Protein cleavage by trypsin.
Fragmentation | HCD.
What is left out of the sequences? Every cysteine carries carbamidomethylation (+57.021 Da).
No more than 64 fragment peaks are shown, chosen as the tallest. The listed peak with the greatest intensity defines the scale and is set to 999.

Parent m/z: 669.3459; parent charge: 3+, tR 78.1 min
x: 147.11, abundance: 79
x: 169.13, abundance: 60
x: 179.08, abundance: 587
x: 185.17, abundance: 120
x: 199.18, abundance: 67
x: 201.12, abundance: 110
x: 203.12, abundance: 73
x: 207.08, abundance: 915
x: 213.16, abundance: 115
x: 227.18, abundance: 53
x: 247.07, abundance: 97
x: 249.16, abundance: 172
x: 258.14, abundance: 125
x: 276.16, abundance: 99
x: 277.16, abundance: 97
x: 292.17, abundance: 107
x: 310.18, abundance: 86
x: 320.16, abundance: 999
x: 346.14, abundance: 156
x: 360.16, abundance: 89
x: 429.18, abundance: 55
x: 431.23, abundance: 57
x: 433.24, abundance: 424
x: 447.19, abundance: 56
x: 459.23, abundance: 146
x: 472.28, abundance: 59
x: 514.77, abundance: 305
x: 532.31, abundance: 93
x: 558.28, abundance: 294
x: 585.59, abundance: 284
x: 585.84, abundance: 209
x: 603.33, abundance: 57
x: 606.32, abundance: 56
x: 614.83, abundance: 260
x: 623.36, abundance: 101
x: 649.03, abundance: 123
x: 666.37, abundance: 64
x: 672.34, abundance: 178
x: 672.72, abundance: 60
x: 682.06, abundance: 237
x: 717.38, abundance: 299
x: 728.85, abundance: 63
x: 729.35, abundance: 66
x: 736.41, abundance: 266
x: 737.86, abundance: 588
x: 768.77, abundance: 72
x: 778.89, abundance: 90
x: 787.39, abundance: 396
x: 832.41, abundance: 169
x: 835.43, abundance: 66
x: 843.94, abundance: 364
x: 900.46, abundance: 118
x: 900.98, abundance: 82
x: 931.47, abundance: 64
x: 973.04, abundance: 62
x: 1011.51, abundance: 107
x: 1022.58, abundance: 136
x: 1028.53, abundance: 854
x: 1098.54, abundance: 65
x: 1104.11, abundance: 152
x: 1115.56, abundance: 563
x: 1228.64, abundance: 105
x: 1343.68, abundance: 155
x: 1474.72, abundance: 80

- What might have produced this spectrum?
  [Carbamyl]-YILVMDISPVDNHRYK
Match probability: 99%

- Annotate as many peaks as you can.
  320.16 (b2); 207.08 (b1); 1028.53 (y8); 737.86 (y12²⁺); 179.08 (a1); 1115.56 (y9); 433.24 (b3); 787.39 (y13²⁺); 843.94 (y14²⁺); 514.77 (y8²⁺); 717.38 (y5); 558.28 (y9²⁺); 614.83 (y10²⁺); 672.34 (y11²⁺); 832.41 (y6); 346.14 (internal VMD); 1343.68 (y11); 459.23 (internal LVMD); 185.17 (internal LV-CO); 213.16 (internal LV); 201.12 (internal IS); 1011.51 (y8-NH3); 292.17 (a2); 1228.64 (y10); 247.07 (internal MD); 532.31 (b4); 360.16 (internal MDI); 310.18 (y2); 1474.72 (y12); 147.11 (y1); 199.18 (internal IL-CO); 729.35 (y12-NH3²⁺); 835.43 (y14-NH3²⁺); 1098.54 (y9-NH3); 931.47 (y7); 728.85 (y12-H2O²⁺); 603.33 (y4); 606.32 (y10-NH3²⁺); 447.19 (internal MDIS); 227.18 (internal IL)

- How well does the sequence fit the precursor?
  m/z (calc) = 669.3437; error = +3.4 ppm.

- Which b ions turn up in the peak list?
  b1, b2, b3 and b4.

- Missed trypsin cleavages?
  The peptide has 1, after R14.